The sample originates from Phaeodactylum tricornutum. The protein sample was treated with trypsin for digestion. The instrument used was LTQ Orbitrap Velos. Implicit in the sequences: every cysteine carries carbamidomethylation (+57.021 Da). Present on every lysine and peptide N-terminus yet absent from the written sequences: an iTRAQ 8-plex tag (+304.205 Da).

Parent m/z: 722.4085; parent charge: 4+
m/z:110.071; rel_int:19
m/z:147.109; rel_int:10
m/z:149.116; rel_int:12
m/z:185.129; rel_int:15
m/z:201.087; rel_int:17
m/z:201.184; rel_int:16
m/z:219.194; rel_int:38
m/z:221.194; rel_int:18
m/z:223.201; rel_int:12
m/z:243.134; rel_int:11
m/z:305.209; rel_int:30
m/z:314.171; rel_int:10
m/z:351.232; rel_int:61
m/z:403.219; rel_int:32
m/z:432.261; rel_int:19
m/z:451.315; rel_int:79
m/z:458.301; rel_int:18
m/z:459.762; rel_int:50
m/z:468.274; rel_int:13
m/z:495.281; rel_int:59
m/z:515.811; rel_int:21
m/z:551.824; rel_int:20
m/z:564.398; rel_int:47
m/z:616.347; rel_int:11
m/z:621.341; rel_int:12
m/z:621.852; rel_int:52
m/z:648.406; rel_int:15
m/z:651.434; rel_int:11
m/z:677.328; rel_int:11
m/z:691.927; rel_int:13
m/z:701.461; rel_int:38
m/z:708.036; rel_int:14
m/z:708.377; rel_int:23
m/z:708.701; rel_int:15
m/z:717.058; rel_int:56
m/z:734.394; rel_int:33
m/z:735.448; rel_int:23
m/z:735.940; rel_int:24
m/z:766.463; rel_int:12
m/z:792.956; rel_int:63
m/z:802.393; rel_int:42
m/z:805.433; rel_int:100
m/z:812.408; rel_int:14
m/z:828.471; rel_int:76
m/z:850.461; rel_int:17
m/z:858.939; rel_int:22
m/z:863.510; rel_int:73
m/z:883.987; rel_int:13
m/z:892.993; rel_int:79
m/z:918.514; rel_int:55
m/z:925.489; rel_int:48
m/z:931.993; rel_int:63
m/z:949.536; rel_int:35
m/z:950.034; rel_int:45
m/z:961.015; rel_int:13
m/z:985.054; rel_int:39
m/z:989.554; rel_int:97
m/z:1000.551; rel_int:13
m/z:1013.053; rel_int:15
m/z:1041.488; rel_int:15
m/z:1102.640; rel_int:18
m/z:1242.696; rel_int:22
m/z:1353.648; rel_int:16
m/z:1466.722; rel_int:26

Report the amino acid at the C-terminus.
K, lysine.

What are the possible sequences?
SLGGDAIAIQ[Deamidated]ADSSKPDSIK (0.99)

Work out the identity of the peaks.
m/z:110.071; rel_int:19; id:unassigned
m/z:147.109; rel_int:10; id:unassigned
m/z:149.116; rel_int:12; id:unassigned
m/z:185.129; rel_int:15; id:int(AI)
m/z:201.087; rel_int:17; id:int(Q[Deamidated]A)
m/z:201.184; rel_int:16; id:unassigned
m/z:219.194; rel_int:38; id:unassigned
m/z:221.194; rel_int:18; id:unassigned
m/z:223.201; rel_int:12; id:unassigned
m/z:243.134; rel_int:11; id:int(IQ[Deamidated])
m/z:305.209; rel_int:30; id:cleaved tag
m/z:314.171; rel_int:10; id:int(AIQ[Deamidated])
m/z:351.232; rel_int:61; id:unassigned
m/z:403.219; rel_int:32; id:unassigned
m/z:432.261; rel_int:19; id:y5++
m/z:451.315; rel_int:79; id:y1
m/z:458.301; rel_int:18; id:unassigned
m/z:459.762; rel_int:50; id:unassigned
m/z:468.274; rel_int:13; id:unassigned
m/z:495.281; rel_int:59; id:unassigned
m/z:515.811; rel_int:21; id:unassigned
m/z:551.824; rel_int:20; id:unassigned
m/z:564.398; rel_int:47; id:y2
m/z:616.347; rel_int:11; id:unassigned
m/z:621.341; rel_int:12; id:unassigned
m/z:621.852; rel_int:52; id:unassigned
m/z:648.406; rel_int:15; id:y6++
m/z:651.434; rel_int:11; id:y3
m/z:677.328; rel_int:11; id:unassigned
m/z:691.927; rel_int:13; id:y7++
m/z:701.461; rel_int:38; id:unassigned
m/z:708.036; rel_int:14; id:unassigned
m/z:708.377; rel_int:23; id:unassigned
m/z:708.701; rel_int:15; id:unassigned
m/z:717.058; rel_int:56; id:unassigned
m/z:734.394; rel_int:33; id:b5
m/z:735.448; rel_int:23; id:y8++
m/z:735.940; rel_int:24; id:unassigned
m/z:766.463; rel_int:12; id:y4
m/z:792.956; rel_int:63; id:y9++
m/z:802.393; rel_int:42; id:unassigned
m/z:805.433; rel_int:100; id:b6
m/z:812.408; rel_int:14; id:unassigned
m/z:828.471; rel_int:76; id:y10++
m/z:850.461; rel_int:17; id:unassigned
m/z:858.939; rel_int:22; id:unassigned
m/z:863.510; rel_int:73; id:y5
m/z:883.987; rel_int:13; id:y11-H2O++
m/z:892.993; rel_int:79; id:y11++
m/z:918.514; rel_int:55; id:b7
m/z:925.489; rel_int:48; id:unassigned
m/z:931.993; rel_int:63; id:unassigned
m/z:949.536; rel_int:35; id:y12++
m/z:950.034; rel_int:45; id:y12++ iso1
m/z:961.015; rel_int:13; id:unassigned
m/z:985.054; rel_int:39; id:y13++
m/z:989.554; rel_int:97; id:b8
m/z:1000.551; rel_int:13; id:unassigned
m/z:1013.053; rel_int:15; id:unassigned
m/z:1041.488; rel_int:15; id:unassigned
m/z:1102.640; rel_int:18; id:b9
m/z:1242.696; rel_int:22; id:unassigned
m/z:1353.648; rel_int:16; id:unassigned
m/z:1466.722; rel_int:26; id:unassigned

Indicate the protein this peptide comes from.
3-oxoacyl-[acyl-carrier-protein] reductase (FABG, B7G1R8), residues 55 to 74.

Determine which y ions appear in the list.
y1, y2, y3, y4, y5, y6, y7, y8, y9, y10, y11, y12 and y13.

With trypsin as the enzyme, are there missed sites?
No site was missed.